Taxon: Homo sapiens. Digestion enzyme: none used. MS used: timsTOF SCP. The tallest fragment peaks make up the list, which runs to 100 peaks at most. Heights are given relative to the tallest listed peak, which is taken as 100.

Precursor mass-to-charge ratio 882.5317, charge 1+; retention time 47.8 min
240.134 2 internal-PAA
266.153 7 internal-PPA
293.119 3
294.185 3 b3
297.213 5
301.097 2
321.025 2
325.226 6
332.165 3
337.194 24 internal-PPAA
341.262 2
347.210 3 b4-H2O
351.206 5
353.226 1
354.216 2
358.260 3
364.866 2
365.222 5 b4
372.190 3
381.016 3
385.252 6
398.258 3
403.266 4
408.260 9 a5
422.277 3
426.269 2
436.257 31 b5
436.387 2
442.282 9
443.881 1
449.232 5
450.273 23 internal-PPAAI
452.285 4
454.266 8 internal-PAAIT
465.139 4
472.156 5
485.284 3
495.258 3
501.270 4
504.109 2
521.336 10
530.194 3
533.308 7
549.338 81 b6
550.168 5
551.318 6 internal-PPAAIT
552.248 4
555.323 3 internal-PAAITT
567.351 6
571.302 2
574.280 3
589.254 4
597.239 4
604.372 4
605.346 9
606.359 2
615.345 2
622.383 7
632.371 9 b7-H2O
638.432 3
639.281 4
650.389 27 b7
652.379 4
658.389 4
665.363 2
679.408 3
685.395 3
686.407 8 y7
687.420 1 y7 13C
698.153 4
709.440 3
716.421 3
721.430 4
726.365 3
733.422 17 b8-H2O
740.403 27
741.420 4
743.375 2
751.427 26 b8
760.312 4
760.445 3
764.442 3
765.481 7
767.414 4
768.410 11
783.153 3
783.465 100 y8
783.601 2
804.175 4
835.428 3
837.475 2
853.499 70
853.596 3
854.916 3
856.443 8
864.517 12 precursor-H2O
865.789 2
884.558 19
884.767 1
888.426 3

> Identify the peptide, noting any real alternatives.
{"VPPAAITTL": "confident"}

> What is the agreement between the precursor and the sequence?
Using the theoretical m/z of 882.5295, one obtains an error of +2.5 ppm.